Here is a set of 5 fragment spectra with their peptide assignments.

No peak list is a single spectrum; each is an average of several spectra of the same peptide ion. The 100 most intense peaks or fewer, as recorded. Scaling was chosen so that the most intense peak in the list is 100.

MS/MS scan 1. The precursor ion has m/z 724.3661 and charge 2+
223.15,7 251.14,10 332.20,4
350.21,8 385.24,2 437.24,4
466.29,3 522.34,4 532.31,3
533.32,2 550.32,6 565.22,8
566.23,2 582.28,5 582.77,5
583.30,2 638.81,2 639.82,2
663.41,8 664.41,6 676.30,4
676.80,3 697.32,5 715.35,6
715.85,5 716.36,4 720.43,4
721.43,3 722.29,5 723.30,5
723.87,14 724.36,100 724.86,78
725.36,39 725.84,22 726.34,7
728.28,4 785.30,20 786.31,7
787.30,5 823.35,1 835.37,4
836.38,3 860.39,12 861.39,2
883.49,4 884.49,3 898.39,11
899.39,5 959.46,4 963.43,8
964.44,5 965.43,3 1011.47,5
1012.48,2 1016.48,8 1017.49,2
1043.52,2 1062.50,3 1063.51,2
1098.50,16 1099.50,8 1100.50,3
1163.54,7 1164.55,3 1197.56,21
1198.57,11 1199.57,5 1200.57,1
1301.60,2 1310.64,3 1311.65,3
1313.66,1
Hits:
- HLVSLIGYC[+57.0215]EEK - 99%
Residues whose order the peaks leave open: none
Assigned peaks: 223.15 a2, 251.14 b2, 332.20 b6^2, 350.21 b3, 437.24 b4, 522.34 a5, 532.31 b5-H2O, 533.32 b5-H2O+i, 550.32 b5, 565.22 y4, 566.23 y4+i, 663.41 b6, 664.41 b6+i, 715.35 parent-H2O^2, 715.85 parent-H2O^2+i, 716.36 parent-H2O^2+2i, 720.43 b7, 721.43 b7+i, 724.36 parent^2, 724.86 parent^2+i, 725.36 parent^2+2i, 728.28 y5, 785.30 y6, 786.31 y6+i, 787.30 y6+2i, 883.49 b8, 884.49 b8+i, 898.39 y7, 899.39 y7+i, 1011.47 y8, 1012.48 y8+i, 1043.52 b9, 1098.50 y9, 1099.50 y9+i, 1100.50 y9+2i, 1197.56 y10, 1198.57 y10+i, 1199.57 y10+2i, 1200.57 y10+3i, 1301.60 b11, 1310.64 y11, 1311.65 y11+i

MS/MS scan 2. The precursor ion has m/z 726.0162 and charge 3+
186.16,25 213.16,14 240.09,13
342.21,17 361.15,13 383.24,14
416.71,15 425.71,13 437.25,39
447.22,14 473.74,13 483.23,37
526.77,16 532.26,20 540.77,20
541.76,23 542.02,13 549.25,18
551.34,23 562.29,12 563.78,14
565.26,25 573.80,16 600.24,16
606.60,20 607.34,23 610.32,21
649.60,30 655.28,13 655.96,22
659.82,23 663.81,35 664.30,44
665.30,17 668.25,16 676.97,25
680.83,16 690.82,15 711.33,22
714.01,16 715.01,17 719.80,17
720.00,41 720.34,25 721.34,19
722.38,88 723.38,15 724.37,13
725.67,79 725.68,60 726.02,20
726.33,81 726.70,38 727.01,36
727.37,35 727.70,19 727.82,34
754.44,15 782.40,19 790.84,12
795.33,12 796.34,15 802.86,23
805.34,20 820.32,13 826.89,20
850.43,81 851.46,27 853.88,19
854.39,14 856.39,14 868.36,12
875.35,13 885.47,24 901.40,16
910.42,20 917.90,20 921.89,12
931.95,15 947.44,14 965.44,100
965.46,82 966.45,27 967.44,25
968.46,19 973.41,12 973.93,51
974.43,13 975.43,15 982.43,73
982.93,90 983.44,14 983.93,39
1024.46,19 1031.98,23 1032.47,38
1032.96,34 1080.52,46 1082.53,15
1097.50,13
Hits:
- IVEQGTHDSLMDQN[+0.9840]GLYVR - 99%
Residues whose order the peaks leave open: G5-L10, G15-L16, Y17-R19
Assigned peaks: 213.16 b2, 342.21 b3, 425.71 y7^2, 437.25 y3, 483.23 y8^2, 532.26 b10-NH3^2, 540.77 b10^2, 607.34 y5, 610.32 b6-H2O, 655.28 b12-NH3^2, 663.81 b12^2, 664.30 b12^2+i, 720.00 parent-H2O^3, 720.34 parent-NH3^3, 722.38 y6, 723.38 y6+i, 727.82 b13^2, 805.34 b15-NH3^2, 850.43 y7, 853.88 y15^2, 854.39 y15^2+i, 917.90 y16^2, 947.44 y8-H2O, 965.46 y8, 973.41 y17-H2O^2, 973.93 y17-NH3^2, 974.43 y17-NH3^2+i, 982.43 y17^2, 982.93 y17^2+i, 983.44 y17^2+2i, 1031.98 y18^2, 1032.47 y18^2+i, 1032.96 y18^2+2i, 1080.52 b10

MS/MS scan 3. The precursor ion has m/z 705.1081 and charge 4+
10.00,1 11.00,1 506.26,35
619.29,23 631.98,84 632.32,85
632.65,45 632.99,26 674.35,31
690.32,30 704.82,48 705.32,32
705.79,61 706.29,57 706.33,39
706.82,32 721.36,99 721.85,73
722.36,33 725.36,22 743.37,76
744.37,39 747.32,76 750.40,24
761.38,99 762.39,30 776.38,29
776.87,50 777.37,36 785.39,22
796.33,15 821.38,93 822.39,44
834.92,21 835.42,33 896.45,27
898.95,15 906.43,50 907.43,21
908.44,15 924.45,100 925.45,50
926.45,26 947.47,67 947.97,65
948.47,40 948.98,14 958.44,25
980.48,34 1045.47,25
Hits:
- HPAVTPASYPQVQPSIVSHPSFWER - 90%
Residues whose order the peaks leave open: H1-T5, P6-A7, P14-V17, P20-R25
Assigned peaks: 506.26 b5, 619.29 y4-H2O, 631.98 y16^3, 632.32 y16^3+i, 632.65 y16^3+2i, 632.99 y16^3+3i, 674.35 b7, 721.36 y12^2, 721.85 y12^2+i, 722.36 y12^2+2i, 743.37 b8-H2O, 744.37 b8-H2O+i, 761.38 b8, 762.39 b8+i, 776.38 y13-H2O^2, 776.87 y13-NH3^2, 777.37 y13-NH3^2+i, 785.39 y13^2, 821.38 y6, 822.39 y6+i, 834.92 y14^2, 835.42 y14^2+i, 896.45 a9, 898.95 y15^2, 906.43 b9-H2O, 907.43 b9-H2O+i, 908.44 b9-H2O+2i, 924.45 b9, 925.45 b9+i, 926.45 b9+2i, 947.47 y16^2, 947.97 y16^2+i, 948.47 y16^2+2i, 948.98 y16^2+3i, 958.44 y7, 1045.47 y8

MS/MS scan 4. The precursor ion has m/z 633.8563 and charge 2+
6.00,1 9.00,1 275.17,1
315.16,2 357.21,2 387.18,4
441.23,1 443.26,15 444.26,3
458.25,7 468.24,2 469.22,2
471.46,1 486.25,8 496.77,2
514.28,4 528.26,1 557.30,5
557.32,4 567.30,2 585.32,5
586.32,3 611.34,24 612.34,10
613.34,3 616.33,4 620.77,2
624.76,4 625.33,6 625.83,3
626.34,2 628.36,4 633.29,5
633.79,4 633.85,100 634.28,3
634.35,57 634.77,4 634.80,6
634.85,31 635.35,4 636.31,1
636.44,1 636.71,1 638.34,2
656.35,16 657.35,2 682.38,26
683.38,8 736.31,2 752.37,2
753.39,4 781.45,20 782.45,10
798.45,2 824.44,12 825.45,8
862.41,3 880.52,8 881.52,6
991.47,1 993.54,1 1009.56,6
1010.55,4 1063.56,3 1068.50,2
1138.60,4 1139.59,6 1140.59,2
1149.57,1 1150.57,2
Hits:
- KEEVVAPAPAAGK - 99%
Residues whose order the peaks leave open: P9-A10, G12-K13
Assigned peaks: 275.17 y3, 387.18 b3, 443.26 y5, 444.26 y5+i, 458.25 a4, 468.24 b4-H2O, 469.22 b4-NH3, 486.25 b4, 496.77 b10^2, 514.28 y6, 557.32 a5, 567.30 b5-H2O, 585.32 b5, 586.32 b5+i, 611.34 y7, 612.34 y7+i, 613.34 y7+2i, 625.33 parent-NH3^2, 625.83 parent-NH3^2+i, 626.34 parent-NH3^2+2i, 628.36 a6, 633.85 parent^2, 634.35 parent^2+i, 634.85 parent^2+2i, 635.35 parent^2+3i, 638.34 b6-H2O, 656.35 b6, 657.35 b6+i, 682.38 y8, 683.38 y8+i, 753.39 b7, 781.45 y9, 782.45 y9+i, 824.44 b8, 825.45 b8+i, 880.52 y10, 881.52 y10+i, 1009.56 y11, 1010.55 y11+i, 1063.56 b11, 1138.60 y12, 1139.59 y12+i, 1140.59 y12+2i

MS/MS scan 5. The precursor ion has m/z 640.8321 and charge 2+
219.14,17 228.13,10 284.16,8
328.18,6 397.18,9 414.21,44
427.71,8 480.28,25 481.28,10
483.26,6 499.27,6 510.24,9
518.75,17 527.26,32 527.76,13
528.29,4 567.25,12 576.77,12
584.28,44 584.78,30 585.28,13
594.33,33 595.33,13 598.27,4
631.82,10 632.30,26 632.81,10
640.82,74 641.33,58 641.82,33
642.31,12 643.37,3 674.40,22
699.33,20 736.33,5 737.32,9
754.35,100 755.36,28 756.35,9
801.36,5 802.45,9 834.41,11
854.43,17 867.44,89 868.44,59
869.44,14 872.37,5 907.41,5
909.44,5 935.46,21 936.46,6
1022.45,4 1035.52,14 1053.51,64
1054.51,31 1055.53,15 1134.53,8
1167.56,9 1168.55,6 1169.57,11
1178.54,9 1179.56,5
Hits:
- INWLC[+57.0215]NPVHK - 99%
Residues whose order the peaks leave open: P7-V8
Assigned peaks: 228.13 b2, 284.16 y2, 397.18 b3-NH3, 414.21 b3, 480.28 y4, 481.28 y4+i, 518.75 y8-NH3^2, 527.26 y8^2, 527.76 y8^2+i, 584.28 y9^2, 584.78 y9^2+i, 585.28 y9^2+2i, 594.33 y5, 595.33 y5+i, 631.82 parent-H2O^2, 632.30 parent-NH3^2, 632.81 parent-NH3^2+i, 640.82 parent^2, 641.33 parent^2+i, 641.82 parent^2+2i, 737.32 y6-NH3, 754.35 y6, 755.36 y6+i, 756.35 y6+2i, 801.36 b6, 867.44 y7, 868.44 y7+i, 869.44 y7+2i, 1053.51 y8, 1054.51 y8+i, 1055.53 y8+2i, 1134.53 b9, 1167.56 y9

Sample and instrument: Derived from Zea mays. The fragmentation method was CID.